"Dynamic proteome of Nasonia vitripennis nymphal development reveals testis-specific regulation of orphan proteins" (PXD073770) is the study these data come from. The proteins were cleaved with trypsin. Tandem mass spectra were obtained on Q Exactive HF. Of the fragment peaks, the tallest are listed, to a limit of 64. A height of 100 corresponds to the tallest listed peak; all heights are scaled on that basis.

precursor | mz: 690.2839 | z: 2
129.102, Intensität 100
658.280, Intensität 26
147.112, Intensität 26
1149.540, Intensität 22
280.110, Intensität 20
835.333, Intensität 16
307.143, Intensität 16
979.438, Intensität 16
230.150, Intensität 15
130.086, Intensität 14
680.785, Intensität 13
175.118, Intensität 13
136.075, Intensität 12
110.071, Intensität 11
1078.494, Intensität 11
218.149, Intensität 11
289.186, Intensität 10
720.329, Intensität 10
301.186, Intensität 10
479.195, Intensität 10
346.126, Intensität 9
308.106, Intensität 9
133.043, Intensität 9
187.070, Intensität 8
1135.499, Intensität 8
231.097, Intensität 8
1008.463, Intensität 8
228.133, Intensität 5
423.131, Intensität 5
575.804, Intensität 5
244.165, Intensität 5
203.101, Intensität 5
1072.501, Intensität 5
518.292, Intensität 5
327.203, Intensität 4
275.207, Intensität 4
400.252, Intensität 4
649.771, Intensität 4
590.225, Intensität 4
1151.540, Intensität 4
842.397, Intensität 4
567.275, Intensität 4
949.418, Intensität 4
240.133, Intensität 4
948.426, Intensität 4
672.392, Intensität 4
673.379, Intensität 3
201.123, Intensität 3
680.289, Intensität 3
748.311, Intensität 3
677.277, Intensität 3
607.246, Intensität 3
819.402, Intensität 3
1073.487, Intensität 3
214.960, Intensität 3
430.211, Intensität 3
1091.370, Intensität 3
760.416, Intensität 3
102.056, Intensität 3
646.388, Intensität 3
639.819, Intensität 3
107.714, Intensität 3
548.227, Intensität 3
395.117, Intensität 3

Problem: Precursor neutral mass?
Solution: 1378.553 Da, the result of (m/z minus 1.00728) times 2.

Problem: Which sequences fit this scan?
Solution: C(+57.02)FDDKM(+15.99)YDAAK
Reliability: 99%

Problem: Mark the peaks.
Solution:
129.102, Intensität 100 [y1-18]
658.280, Intensität 26 [precursor-64(2+)]
147.112, Intensität 26 [y1]
1149.540, Intensität 22 [?]
280.110, Intensität 20 [a2]
835.333, Intensität 16 [?]
307.143, Intensität 16 [?]
979.438, Intensität 16 [?]
230.150, Intensität 15 [?]
130.086, Intensität 14 [y1-17]
680.785, Intensität 13 [?]
175.118, Intensität 13 [?]
136.075, Intensität 12 [Y immonium]
110.071, Intensität 11 [?]
1078.494, Intensität 11 [?]
218.149, Intensität 11 [y2]
289.186, Intensität 10 [y3]
720.329, Intensität 10 [?]
301.186, Intensität 10 [?]
479.195, Intensität 10 [?]
346.126, Intensität 9 [?]
308.106, Intensität 9 [b2]
133.043, Intensität 9 [a1]
187.070, Intensität 8 [?]
1135.499, Intensität 8 [?]
231.097, Intensität 8 [?]
1008.463, Intensität 8 [y9-64]
228.133, Intensität 5 [?]
423.131, Intensität 5 [b3]
575.804, Intensität 5 [?]
244.165, Intensität 5 [?]
203.101, Intensität 5 [?]
1072.501, Intensität 5 [?]
518.292, Intensität 5 [?]
327.203, Intensität 4 [?]
275.207, Intensität 4 [?]
400.252, Intensität 4 [?]
649.771, Intensität 4 [?]
590.225, Intensität 4 [?]
1151.540, Intensität 4 [?]
842.397, Intensität 4 [y7]
567.275, Intensität 4 [y5]
949.418, Intensität 4 [?]
240.133, Intensität 4 [?]
948.426, Intensität 4 [?]
672.392, Intensität 4 [?]
673.379, Intensität 3 [?]
201.123, Intensität 3 [y2-17]
680.289, Intensität 3 [?]
748.311, Intensität 3 [?]
677.277, Intensität 3 [?]
607.246, Intensität 3 [?]
819.402, Intensität 3 [?]
1073.487, Intensität 3 [?]
214.960, Intensität 3 [?]
430.211, Intensität 3 [?]
1091.370, Intensität 3 [b8]
760.416, Intensität 3 [?]
102.056, Intensität 3 [?]
646.388, Intensität 3 [?]
639.819, Intensität 3 [?]
107.714, Intensität 3 [?]
548.227, Intensität 3 [?]
395.117, Intensität 3 [?]
Looks chimeric with: TKAVC(+57.02)VLQGDC(+57.02)K/2 at m/z 689.85, with 230.150 [b2], 301.186 [b3], 307.143 [y2], 400.252 [b4], 607.246 [y5], 720.329 [y6], 819.402 [y7], 1078.494 [y9], 1149.540 [y10]